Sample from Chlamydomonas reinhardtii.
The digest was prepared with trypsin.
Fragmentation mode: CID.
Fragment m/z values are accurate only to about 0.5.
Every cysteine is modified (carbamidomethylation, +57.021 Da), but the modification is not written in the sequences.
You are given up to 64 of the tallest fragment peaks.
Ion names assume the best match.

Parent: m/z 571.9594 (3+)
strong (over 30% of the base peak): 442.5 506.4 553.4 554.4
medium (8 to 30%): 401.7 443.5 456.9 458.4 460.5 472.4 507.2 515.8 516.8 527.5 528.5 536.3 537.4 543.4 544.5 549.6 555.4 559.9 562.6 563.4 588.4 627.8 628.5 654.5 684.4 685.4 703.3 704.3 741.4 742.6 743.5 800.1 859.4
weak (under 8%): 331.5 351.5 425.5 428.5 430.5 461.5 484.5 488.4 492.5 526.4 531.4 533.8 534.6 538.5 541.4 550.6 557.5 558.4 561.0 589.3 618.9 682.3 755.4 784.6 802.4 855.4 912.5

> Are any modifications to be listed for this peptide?
None to report.

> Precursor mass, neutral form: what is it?
(m/z − 1.00728) × 3 = 1712.856 Da.

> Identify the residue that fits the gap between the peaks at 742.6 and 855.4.
Spacing 112.8 -> leucine or isoleucine (L/I), residue mass 113.1.

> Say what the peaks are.
460.5 is y4, 531.4 is y5 +A, 588.4 is y6 +G, 703.3 is y7 +D, 802.4 is y8 +V, 401.7 is y8++, 859.4 is y9 +G, 430.5 is y9++, 685.4 is b6, 742.6 is b7 +G, 855.4 is b8 +L, 428.5 is b8++, 912.5 is b9 +G, 456.9 is b9++, 506.4 is b10++ +V, 627.8 is b13++ +DGA, 461.5 is y4 isotope, 589.3 is y6 isotope, 704.3 is y7 isotope, 743.5 is b7 isotope

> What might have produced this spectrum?
- HMGVLFGLGVDGAPESK (99%)

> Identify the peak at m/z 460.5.
Ion: y4. m/z: 460.5. Corresponds to the last 4 residues (PESK), charge 1+.

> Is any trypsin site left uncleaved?
Count: 0.